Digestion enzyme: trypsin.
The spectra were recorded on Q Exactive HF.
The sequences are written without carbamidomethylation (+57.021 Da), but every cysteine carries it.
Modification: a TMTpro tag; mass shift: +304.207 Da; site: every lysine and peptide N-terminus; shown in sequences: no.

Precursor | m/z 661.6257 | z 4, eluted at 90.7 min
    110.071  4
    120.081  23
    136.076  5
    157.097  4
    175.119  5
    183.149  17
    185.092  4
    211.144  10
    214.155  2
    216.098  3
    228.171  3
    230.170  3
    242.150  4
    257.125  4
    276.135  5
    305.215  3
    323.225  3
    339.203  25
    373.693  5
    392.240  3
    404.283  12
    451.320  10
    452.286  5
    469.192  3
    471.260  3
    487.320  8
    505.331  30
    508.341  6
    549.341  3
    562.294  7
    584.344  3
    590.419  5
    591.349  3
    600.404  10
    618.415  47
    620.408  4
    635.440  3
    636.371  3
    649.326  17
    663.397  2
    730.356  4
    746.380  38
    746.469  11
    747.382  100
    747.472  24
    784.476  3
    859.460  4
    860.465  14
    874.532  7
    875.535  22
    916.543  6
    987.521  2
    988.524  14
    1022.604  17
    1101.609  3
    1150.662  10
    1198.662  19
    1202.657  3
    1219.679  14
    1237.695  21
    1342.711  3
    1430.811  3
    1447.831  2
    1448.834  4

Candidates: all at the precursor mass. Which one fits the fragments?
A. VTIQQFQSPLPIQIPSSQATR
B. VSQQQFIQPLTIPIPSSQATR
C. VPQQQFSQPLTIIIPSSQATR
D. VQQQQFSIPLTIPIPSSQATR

Candidate A.

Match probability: 99%
Peak annotations: b(3)+ (618.415) | y(7)+ (746.380) | b(2)+ (505.331) | PIQ internal (339.203) | imm F (120.081) | y(6)+ (649.326) | b(1)+ (404.283) | b(4)+ (746.469) | b(3)-H2O+ (600.404) | b(2)-H2O+ (487.320) | y(5)+ (562.294) | b(5)+ (874.532) | y(1)+ (175.119) | LPIQ internal (452.286) | a(3)+ (590.419) | y(7)++ (373.693) | y(8)+ (859.460) | PLPIQ internal (549.341) | cleaved tag (305.215) | PIQIPS internal (636.371) | y(9)+ (987.521)